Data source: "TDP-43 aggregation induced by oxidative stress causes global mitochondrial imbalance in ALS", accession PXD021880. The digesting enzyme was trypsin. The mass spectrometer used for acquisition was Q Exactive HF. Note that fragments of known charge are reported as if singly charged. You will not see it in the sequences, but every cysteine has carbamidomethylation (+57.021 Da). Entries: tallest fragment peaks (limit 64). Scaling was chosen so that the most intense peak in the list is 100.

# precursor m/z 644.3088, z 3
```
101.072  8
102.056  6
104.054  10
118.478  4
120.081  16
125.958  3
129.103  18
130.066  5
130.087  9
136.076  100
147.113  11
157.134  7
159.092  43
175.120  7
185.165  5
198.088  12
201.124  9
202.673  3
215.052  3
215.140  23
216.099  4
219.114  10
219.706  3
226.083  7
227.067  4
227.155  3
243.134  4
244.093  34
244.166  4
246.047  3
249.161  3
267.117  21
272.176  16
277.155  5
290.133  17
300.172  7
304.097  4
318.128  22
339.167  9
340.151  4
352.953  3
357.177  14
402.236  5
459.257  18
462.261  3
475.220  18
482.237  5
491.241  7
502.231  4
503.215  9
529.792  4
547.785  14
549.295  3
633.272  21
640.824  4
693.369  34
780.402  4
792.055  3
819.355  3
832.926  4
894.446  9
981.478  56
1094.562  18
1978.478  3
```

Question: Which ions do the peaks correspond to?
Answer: Y immonium = 136.076; y10 = 981.478; W immonium = 159.092; y7 = 693.369; b2 = 244.093; internal-MW = 318.128; b5-H2O = 633.272; y11 = 1094.562; y5 = 459.257; y1-H2O = 129.103; internal-MW-CO = 290.133; internal-WL-CO = 272.176; y11++ = 547.785; b3 = 357.177; y1 = 147.113; M immonium = 104.054; y1-NH3 = 130.087; b3-H2O = 339.167; y2-NH3 = 201.124; b4-NH3 = 503.215; y9 = 894.446; a1 = 101.072; internal-WL = 300.172; y10++ = 491.241; b2-H2O = 226.083; y4 = 402.236; y10-H2O++ = 482.237; internal-LY = 277.155; a2 = 216.099; b3-NH3 = 340.151; y12++ = 640.824; y8 = 780.402; b4-H2O = 502.231; b2-NH3 = 227.067; internal-LY-CO = 249.161; b6-H2O = 819.355

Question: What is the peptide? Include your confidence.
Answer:
1. QDLYMWLSNSPHGPSAK	99%

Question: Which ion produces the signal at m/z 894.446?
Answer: For m/z 894.446, the assignment is y9: the last 9 residues (NSPHGPSAK), charge 1+.

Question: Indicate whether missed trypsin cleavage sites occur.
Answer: No.

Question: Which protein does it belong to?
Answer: Ribosome biogenesis protein BRX1 homolog (Brix1, Q9DCA5), residues 124 to 140.

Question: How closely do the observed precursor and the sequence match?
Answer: Error in ppm: +0.1 (calculated m/z 644.3087).